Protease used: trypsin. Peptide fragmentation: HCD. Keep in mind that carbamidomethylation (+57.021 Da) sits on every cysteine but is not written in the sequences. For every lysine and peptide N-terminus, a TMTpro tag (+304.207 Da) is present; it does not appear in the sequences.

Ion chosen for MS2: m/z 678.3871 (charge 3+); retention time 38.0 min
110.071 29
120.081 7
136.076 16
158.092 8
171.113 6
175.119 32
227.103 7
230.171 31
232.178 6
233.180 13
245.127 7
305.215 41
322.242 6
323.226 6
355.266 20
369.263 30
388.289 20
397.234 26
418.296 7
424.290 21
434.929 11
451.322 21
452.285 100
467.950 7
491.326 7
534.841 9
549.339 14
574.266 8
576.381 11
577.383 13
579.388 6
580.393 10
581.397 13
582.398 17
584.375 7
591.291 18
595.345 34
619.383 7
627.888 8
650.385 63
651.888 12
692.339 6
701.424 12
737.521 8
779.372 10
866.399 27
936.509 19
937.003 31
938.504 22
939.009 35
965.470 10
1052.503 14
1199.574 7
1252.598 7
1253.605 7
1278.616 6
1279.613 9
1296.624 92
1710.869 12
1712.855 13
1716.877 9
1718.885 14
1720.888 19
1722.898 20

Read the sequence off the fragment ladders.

With a charge of 3+, the precursor at m/z 678.3871 amounts to 2032.139 Da as a neutral molecule.

Start at 19.018 (water plus a proton) and follow the y series from the C-terminus:
y1 175.119: +156.101 = R
y 591.291: +416.172 = a gap of unknown composition
y 692.339: +101.048 = T
y 779.372: +87.033 = S
y 866.399: +87.027 = S
y 965.470: +99.071 = V
y 1052.503: +87.033 = S
y 1199.574: +147.071 = F
y 1296.624: +97.050 = P
From the final y ion to the full peptide (MH+): 736.52 = K(+304.21) with the terminal +304.21

Sequence with mass gaps: KPFSVSST<416.172>R.

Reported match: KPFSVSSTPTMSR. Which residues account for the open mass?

The gap of 416.172 is PTMS, calculated 416.173.
Total: 2032.127 Da calculated, 2032.139 Da from the precursor.

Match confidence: confident
What each peak is:
  1296.624 y12
  305.215 whole tag
  175.119 y1
  369.263 b1++
  866.399 y8
  591.291 y5
  1052.503 y10
  965.470 y9
  779.372 y7
  534.841 b4++
  1279.613 y12-NH3
  574.266 y5-NH3
  158.092 y1-NH3
  737.521 b1
  627.888 b6++
  584.375 b5++
  619.383 b6-NH3++
  491.326 b3++
  245.127 y2-NH3
  1199.574 y11
  120.081 imm. F
  1278.616 y12-H2O
  692.339 y6